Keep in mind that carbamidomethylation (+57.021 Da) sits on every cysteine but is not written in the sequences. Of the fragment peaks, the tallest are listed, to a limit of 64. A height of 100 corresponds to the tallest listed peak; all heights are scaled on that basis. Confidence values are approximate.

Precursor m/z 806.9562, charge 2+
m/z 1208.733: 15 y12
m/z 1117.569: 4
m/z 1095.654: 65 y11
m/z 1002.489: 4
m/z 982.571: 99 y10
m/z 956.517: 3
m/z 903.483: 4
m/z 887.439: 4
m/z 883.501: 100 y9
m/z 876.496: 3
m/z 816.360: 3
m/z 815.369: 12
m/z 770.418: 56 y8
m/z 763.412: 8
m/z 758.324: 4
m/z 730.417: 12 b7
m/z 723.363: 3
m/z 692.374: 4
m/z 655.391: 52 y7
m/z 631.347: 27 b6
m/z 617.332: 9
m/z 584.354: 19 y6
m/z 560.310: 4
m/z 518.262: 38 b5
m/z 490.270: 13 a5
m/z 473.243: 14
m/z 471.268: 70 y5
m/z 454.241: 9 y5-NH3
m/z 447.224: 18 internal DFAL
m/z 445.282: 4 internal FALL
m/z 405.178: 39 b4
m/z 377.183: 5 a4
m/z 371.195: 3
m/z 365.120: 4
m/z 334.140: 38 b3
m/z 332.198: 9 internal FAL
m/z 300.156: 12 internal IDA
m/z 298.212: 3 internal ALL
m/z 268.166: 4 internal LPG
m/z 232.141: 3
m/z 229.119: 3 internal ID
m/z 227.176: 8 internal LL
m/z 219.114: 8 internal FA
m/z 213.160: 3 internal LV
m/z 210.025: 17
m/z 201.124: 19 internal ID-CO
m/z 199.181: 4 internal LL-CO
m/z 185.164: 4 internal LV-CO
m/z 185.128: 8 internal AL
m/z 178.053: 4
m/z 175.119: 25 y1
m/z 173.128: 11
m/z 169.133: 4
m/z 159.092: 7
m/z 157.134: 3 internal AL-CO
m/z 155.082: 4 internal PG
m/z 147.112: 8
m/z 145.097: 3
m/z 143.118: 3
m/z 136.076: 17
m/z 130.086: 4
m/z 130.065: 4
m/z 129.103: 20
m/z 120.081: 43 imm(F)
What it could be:
1) ADFALLVIDALPGAAR (confidence 0.98)
Mods: none; Calculated monoisotopic mass: 1611.8984 Da; Explained intensity: 81%; Backbone bonds with an ion: 10 of 15; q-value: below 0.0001

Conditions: Enzyme: trypsin. The spectra were recorded on Q Exactive.